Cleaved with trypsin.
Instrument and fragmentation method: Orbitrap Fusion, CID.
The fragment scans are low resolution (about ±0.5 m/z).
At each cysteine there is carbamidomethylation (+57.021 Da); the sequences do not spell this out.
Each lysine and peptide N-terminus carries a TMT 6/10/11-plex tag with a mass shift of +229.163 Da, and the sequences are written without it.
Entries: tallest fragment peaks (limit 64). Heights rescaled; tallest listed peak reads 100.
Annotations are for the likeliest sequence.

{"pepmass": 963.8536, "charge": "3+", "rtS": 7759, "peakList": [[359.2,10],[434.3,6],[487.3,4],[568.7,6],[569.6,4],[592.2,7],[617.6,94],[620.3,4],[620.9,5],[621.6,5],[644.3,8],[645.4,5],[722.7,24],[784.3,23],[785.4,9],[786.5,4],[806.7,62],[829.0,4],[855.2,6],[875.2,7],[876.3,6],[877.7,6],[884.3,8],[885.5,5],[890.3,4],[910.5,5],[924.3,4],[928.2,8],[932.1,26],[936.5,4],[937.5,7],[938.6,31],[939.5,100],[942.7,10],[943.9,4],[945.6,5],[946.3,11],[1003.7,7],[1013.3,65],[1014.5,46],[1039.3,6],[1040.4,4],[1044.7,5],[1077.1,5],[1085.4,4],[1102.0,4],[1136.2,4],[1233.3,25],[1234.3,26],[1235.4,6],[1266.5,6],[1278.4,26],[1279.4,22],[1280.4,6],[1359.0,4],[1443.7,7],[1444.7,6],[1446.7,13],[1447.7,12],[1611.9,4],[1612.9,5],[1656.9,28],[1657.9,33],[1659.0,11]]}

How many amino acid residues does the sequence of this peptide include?
26 residues long.

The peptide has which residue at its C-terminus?
R, arginine.

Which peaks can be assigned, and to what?
359.2 is y3 or b1, 487.3 is y4, 568.7 is y11^2, 617.6 is y12^2, 722.7 is y14^2, 784.3 is y7, 785.4 is y7 M+1, 806.7 is y16^2, 829.0 is b14^2, 855.2 is y8, 884.3 is b6, 885.5 is b6 M+1, 890.3 is y18^2, 924.3 is y9-H2O, 939.5 is y19^2, 1003.7 is y20^2, 1013.3 is b7, 1044.7 is b19-H2O^2, 1102.0 is b20^2, 1233.3 is y12, 1278.4 is b10, 1279.4 is b10 M+1, 1443.7 is y14, 1444.7 is y14 M+1, 1446.7 is b12, 1447.7 is b12 M+1, 1611.9 is y16, 1612.9 is y16 M+1, 1656.9 is b14, 1657.9 is b14 M+1

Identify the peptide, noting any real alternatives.
EPPPAYEPPAPAPLPPPSAPSLQPSR
Chance of being right: 99%